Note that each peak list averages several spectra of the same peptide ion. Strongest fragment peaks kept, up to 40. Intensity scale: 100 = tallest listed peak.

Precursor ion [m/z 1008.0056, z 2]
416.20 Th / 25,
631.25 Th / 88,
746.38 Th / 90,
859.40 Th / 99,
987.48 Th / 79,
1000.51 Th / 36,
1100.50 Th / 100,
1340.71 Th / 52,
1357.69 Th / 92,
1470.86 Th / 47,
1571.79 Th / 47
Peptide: DSLGATLQELQLDGDVNAR (90%)
Modifications: none; Molecular formula: C83H139N25O33
Fragment assignments:
- a5, 416.20
- y6, 631.25
- y7, 746.38
- y8, 859.40
- y9, 987.48
- a10, 1000.51
- y10, 1100.50
- y12, 1357.69
- y13, 1470.86
- y14, 1571.79

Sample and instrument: The origin of the sample is Escherichia coli. Fragmented by HCD. Expect fragment mass errors of up to 0.5 m/z.